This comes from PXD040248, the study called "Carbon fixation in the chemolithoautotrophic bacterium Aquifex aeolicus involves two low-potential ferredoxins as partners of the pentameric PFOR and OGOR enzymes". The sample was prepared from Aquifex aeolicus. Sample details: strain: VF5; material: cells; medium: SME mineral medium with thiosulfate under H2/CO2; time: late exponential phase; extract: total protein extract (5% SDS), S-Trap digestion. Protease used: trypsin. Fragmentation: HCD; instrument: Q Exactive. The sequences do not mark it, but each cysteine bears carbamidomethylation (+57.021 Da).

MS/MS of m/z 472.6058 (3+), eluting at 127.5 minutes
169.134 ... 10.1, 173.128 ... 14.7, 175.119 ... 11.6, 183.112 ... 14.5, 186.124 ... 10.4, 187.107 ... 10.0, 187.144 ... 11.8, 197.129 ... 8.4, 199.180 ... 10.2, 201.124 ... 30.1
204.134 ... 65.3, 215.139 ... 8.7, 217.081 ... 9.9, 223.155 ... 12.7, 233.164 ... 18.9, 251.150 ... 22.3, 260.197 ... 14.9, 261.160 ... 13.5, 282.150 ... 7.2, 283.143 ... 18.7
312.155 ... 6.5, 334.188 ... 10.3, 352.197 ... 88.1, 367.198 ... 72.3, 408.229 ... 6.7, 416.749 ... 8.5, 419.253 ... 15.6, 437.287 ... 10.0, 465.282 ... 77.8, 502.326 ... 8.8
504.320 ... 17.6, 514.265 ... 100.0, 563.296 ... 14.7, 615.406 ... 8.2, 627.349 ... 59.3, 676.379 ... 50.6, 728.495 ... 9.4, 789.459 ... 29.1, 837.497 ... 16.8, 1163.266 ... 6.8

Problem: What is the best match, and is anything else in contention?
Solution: TLHIPGGLLFYGK
Conf.: secure, 99%

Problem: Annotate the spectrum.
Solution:
  514.27 y4
  352.20 b3
  465.28 b4
  367.20 y3
  204.13 y2
  627.35 y5
  676.38 b7
  789.46 b8
  251.15 int(LH)
  233.16 int(LF-28)
  261.16 int(LF)
  223.16 int(LH-28)
  187.14 a2
  186.12 y2-18
  334.19 b3-18
  187.11 y2-17
  437.29 a4
  215.14 b2
  197.13 b2-18

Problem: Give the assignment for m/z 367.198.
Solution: The signal at m/z 367.198 corresponds to y3, namely the last 3 residues (YGK), charge 1+.

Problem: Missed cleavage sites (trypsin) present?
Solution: No missed sites.